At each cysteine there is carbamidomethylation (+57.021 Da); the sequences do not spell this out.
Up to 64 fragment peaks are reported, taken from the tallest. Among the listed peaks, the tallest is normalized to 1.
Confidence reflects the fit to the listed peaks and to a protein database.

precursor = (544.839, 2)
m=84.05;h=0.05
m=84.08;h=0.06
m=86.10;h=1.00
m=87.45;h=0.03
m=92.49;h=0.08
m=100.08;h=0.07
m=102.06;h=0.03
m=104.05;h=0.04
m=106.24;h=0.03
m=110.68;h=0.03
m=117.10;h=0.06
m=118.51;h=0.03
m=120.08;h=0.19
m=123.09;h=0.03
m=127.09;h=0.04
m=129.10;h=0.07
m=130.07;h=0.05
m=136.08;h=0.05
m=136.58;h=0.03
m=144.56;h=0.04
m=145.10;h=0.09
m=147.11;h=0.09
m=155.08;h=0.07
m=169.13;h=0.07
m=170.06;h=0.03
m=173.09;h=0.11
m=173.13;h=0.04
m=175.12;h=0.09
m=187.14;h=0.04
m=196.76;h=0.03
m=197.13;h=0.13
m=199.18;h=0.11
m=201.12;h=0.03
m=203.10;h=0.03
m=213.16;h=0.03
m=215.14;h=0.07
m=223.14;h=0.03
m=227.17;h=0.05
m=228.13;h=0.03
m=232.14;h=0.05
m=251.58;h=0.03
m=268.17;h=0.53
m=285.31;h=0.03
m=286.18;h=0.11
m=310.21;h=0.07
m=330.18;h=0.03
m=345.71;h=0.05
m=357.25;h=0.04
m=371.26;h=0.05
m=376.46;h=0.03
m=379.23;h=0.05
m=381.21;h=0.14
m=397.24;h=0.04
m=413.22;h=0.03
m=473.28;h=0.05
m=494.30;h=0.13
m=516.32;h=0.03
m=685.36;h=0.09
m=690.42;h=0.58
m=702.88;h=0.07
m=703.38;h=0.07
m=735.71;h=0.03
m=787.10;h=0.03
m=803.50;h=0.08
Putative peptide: ATLIPVLSFK - 0.99
Chemical formula: C53H89N11O13; Monoisotopic mass: 1087.6641 Da; Explained intensity: 71%; Backbone bonds with an ion: 6 of 9; Precursor neutral mass: 1087.663 Da; Order taken from the database: A1-T2, P5-V6, S8-F9
Identified fragments:
  147.11 y1
  381.21 y3
  494.30 y4
  690.42 y6
  345.71 y6^2
  803.50 y7
  173.09 b2
  286.18 b3
  129.10 y1-H2O
  155.08 b2-H2O
  268.17 b3-H2O
  145.10 a2
  169.13 int. PV-CO
  173.13 int. LS-CO
  187.14 int. TL-CO
  197.13 int. PV
  199.18 int. LI-CO
  201.12 int. LS
  213.16 int. VL
  215.14 int. TL
  227.17 int. LI
  310.21 int. IPV
  397.24 int. PVLS
  84.08 immonium K-NH3
  86.10 immonium L/I
  120.08 immonium F

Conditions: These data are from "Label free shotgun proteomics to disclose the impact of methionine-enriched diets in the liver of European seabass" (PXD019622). Source organism: Dicentrarchus labrax. Experimental condition: material: liver; time: 85 days of feeding. The digesting enzyme was trypsin. The instrument used was Q Exactive.